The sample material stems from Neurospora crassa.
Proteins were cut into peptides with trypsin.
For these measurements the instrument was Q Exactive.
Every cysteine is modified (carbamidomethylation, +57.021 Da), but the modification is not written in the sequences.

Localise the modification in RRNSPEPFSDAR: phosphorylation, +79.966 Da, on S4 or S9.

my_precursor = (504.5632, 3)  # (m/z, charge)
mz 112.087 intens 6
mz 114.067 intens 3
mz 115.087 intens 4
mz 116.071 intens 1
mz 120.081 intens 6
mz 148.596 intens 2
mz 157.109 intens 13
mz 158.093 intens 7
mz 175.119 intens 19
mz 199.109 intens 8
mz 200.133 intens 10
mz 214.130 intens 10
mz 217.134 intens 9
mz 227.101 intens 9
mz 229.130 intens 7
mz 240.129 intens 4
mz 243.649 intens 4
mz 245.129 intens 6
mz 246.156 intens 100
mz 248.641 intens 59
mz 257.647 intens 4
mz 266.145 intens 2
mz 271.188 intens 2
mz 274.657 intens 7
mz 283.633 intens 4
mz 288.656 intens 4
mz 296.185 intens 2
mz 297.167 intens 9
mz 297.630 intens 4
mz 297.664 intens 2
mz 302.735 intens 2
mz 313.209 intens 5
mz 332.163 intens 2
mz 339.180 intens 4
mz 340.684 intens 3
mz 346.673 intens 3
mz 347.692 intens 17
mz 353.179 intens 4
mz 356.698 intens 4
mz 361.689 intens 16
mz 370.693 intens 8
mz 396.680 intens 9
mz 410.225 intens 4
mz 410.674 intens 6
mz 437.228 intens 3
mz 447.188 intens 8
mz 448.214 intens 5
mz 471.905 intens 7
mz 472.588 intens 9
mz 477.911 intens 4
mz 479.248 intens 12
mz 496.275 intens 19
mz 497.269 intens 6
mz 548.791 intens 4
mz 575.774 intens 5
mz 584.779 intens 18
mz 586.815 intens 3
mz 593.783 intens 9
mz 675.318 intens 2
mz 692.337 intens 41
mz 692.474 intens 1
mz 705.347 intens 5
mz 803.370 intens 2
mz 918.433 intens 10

Looking at b6++ at 410.674, y6+ at 692.337 and y8+ at 918.433, the match is with S4, not with S9. The modification sits at S4, so the peptide is RRNS[Phospho]PEPFSDAR.

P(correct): 0.99
Marked peaks: 112.087 (imm R-NH3), 120.081 (imm F), 148.596 (b2-NH3++), 157.109 (b2++), 158.093 (y1-NH3+), 175.119 (y1+), 199.109 (int(PE-CO)), 214.130 (b3++), 217.134 (int(PF-CO)), 227.101 (int(PE)), 229.130 (y2-NH3+), 245.129 (int(PF)), 246.156 (y2+), 248.641 (b4-H3PO4++), 296.185 (b2-NH3+), 297.167 (b5-H3PO4++), 297.630 (b4++), 313.209 (b2+), 332.163 (int(PFS)), 346.673 (y6++), 361.689 (b6-H3PO4++), 410.225 (b3-NH3+), 410.674 (b6++), 447.188 (int(PFSD)), 448.214 (y4+), 471.905 (parent-H3PO4+++), 496.275 (b4-H3PO4+), 584.779 (b10-H3PO4++), 675.318 (y6-NH3+), 692.337 (y6+), 803.370 (y7-H2O+), 918.433 (y8+)